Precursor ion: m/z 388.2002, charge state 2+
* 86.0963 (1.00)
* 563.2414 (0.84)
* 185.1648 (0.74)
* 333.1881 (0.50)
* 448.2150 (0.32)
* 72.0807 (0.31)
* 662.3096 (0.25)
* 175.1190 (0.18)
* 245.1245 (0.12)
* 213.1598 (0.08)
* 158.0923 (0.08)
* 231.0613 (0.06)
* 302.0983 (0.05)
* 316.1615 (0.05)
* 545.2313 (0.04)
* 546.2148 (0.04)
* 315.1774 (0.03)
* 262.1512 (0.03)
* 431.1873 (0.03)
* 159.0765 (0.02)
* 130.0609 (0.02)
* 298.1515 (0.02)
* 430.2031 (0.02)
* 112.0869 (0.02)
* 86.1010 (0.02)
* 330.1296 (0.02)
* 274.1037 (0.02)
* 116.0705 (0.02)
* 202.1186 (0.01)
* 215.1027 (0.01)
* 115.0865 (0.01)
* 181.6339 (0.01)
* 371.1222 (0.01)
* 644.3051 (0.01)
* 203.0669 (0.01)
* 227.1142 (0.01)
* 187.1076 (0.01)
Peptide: LVDDASR
Chance of being right: 99%
Modifications: none
Elemental formula: C31H54N10O13
Theoretical neutral mass: 774.3872 Da
Precursor error: -1.7 ppm
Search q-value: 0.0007
Observed mass: 774.386 Da
Stretches of unproven order: none
Peak assignments: 175.1190 [y1], 262.1512 [y2], 333.1881 [y3], 448.2150 [y4], 563.2414 [y5], 662.3096 [y6], 213.1598 [b2], 158.0923 [y1-NH3], 245.1245 [y2-NH3], 315.1774 [y3-H2O], 316.1615 [y3-NH3], 430.2031 [y4-H2O], 431.1873 [y4-NH3], 545.2313 [y5-H2O], 546.2148 [y5-NH3], 644.3051 [y6-H2O], 185.1648 [a2], 159.0765 [int(AS)], 187.1076 [int(VD-CO)], 203.0669 [int(DD-CO)], 215.1027 [int(VD)], 231.0613 [int(DD)], 274.1037 [int(DAS)], 302.0983 [int(DDA)], 330.1296 [int(VDD)], 72.0807 [imm. V], 86.0963 [imm. L/I], 112.0869 [imm. R-NH3]

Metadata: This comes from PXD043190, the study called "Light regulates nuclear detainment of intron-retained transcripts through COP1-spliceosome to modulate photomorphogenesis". Sample organism: Arabidopsis thaliana. Sample conditions: genotype: DCS2 overexpression (YFP tag); treatment: immunoprecipitation bait DCS2 (YFP tag). Protein digestion was performed with trypsin. Data were collected with HCD fragmentation on Orbitrap Fusion.